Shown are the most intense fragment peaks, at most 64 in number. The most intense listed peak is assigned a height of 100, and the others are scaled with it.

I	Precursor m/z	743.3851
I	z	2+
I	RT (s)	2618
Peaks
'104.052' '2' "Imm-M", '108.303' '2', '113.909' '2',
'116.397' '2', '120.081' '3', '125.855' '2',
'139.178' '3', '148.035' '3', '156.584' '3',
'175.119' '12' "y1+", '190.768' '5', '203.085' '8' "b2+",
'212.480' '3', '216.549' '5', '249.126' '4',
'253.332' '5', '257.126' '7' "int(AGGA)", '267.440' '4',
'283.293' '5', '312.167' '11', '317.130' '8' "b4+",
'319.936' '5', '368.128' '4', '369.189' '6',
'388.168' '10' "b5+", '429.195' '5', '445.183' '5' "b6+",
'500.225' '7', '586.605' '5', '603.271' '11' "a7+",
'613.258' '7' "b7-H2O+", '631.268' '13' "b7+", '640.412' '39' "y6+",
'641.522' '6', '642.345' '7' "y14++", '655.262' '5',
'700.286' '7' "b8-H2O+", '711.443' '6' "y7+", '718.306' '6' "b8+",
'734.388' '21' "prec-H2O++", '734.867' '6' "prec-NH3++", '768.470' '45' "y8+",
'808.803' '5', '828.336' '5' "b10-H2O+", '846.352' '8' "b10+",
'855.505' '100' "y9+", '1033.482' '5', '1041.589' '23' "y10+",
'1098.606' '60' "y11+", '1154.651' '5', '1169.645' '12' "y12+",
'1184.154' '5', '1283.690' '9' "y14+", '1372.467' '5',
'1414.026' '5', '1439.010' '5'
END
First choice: MAGGAGWSGAPAALLR [secure]
Intensity explained: 76% | Measured neutral mass: 1484.756 Da

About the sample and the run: Fragmentation = HCD. The peptides are synthetic standards.